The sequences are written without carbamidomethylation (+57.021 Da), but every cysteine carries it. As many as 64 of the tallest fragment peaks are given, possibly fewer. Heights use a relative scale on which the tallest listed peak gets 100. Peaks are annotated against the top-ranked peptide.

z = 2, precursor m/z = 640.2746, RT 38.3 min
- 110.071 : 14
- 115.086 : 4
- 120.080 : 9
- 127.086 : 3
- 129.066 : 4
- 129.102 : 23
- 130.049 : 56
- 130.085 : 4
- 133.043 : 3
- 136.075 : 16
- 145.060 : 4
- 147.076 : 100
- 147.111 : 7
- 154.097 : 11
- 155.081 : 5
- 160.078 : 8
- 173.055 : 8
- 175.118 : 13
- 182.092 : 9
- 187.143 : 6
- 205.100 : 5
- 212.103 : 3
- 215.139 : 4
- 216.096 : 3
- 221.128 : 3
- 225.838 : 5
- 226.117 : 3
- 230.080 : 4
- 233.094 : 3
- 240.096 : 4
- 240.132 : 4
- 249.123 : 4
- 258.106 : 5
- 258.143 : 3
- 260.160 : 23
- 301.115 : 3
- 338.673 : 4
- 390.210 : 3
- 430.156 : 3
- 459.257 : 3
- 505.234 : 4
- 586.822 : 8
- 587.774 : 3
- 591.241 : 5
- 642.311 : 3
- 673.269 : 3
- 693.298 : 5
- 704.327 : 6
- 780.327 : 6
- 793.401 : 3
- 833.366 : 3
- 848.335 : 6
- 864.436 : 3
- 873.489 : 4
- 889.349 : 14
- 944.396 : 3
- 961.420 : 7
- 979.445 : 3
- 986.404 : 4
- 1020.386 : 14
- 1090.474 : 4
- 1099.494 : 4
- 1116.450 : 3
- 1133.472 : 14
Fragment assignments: y1 +Q 147.076, y2 +L 260.160, y8 979.445, b1 +[+43.0058]-E 173.055, b2 +Q 301.115, b3 +E 430.156, b5 +KD 673.269, b7 +SE 889.349, b8 +M 1020.386, b9 +L 1133.472, y1-H2O 129.066, y1-NH3 130.049, y7-NH3 833.366, y8-H2O 961.420, y9-NH3 1090.474, b9-NH3 1116.450, a1 145.060, int. QE-H2O 240.096, int. EK-H2O 240.132, int. QE 258.106, int. EK 258.143
Top candidate: [+43.0058]-EQEKDSEMLQ
Confidence: 90%
Chemical formula: C50H82N14O23S | Share of listed intensity explained: 53% | Source protein: AT-rich interactive domain-containing protein 2 (ARID2, Q68CP9) | Location: 1826-1835 | Organism: Homo sapiens

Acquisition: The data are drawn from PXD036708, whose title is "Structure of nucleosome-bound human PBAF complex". This sample is of Homo sapiens origin. Recorded for this sample: strain: Expi293F; material: purified recombinant PBAF complex bound to acetylated nucleosome; treatment: DSS cross-linking with ADP-BeF3. Proteins were digested with trypsin. MS instrument: Q Exactive | fragmentation: HCD.